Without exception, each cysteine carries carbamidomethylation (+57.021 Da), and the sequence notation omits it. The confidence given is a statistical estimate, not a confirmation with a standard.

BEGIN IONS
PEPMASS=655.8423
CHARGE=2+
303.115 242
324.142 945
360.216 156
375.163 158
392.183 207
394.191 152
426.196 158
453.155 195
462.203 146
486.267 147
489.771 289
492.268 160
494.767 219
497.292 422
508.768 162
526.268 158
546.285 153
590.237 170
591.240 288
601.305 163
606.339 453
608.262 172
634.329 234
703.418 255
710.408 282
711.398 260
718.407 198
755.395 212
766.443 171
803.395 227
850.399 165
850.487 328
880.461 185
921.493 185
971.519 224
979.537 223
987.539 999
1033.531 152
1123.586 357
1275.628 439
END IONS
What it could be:
* WHHFLVVNMK | moderate
Measured neutral mass: 1309.670 Da
Assigned peaks: y8 (987.539); b2 (324.142); y7 (850.487); y6 (703.418); b4 (608.262); b8-NH3^2 (508.768); y3-NH3 (375.163); b8 (1033.531)

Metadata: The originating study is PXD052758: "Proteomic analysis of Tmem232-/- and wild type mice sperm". The biological material was derived from Mus musculus. Recorded for this sample: material: sperm from caudal epididymis; time: 8 weeks old; multiplexed genotypes: Tmem232 knockout and wild type. Digestion enzyme: trypsin. Instrument for these spectra: timsTOF Pro. The software merged each recognised isotope cluster into one peak at charge 1.